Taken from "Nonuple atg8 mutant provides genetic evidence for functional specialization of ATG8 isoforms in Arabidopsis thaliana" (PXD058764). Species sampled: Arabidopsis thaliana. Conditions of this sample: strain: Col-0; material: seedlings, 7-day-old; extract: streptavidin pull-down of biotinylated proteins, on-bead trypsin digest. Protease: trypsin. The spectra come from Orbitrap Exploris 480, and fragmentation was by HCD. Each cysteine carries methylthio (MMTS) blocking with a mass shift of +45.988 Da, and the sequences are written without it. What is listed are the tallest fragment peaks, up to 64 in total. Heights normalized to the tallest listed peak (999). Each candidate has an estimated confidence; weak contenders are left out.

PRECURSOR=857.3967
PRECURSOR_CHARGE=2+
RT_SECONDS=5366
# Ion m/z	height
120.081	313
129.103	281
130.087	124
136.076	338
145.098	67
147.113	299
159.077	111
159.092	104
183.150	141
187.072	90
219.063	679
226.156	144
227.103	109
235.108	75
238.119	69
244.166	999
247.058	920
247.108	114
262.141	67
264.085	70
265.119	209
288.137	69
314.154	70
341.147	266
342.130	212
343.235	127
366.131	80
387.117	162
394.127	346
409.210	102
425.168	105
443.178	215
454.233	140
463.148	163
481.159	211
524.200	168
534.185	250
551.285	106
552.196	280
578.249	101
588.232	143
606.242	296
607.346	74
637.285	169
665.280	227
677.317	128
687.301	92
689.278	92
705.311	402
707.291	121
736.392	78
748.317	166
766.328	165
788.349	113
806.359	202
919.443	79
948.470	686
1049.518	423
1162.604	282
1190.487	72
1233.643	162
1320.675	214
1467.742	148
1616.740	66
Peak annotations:
m/z 147.113: y1 +K
m/z 244.166: y2 +P
m/z 343.235: y3 +V
m/z 607.346: y5 +TY
m/z 736.392: y6 +E
m/z 948.470: y8 +PD
m/z 1049.518: y9 +T
m/z 1162.604: y10 +L
m/z 1233.643: y11 +A
m/z 1320.675: y12 +S
m/z 1467.742: y13 +F
m/z 1616.740: y14 +C
m/z 247.058: b2 +PC
m/z 394.127: b3 +F
m/z 481.159: b4 +S
m/z 552.196: b5 +A
m/z 665.280: b6 +L
m/z 766.328: b7 +T
m/z 129.103: y1-H2O
m/z 130.087: y1-NH3
m/z 226.156: y2-H2O
m/z 463.148: b4-H2O
m/z 534.185: b5-H2O
m/z 748.317: b7-H2O
m/z 1190.487: b11-H2O
m/z 219.063: a2
m/z 366.131: a3
m/z 524.200: a5
m/z 637.285: a6
m/z 159.077: int SA
m/z 235.108: int FS
m/z 247.108: int TY-H2O
m/z 265.119: int TY
m/z 342.130: int PDE
m/z 443.178: int TPDE
m/z 606.242: int PDETY
m/z 705.311: int PDETYV
m/z 120.081: imm(F)
m/z 136.076: imm(Y)
Putative peptide: PCFSALTPDETYVPK, probability 99%
Formula: C77H116N16O24S2 | Backbone bonds with an ion: 12 of 14 | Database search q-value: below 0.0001 | From protein: Albumin (ALB, P02769) | Position in protein: 509-523 | Organism: Bos taurus | Observed mass: 1712.779 Da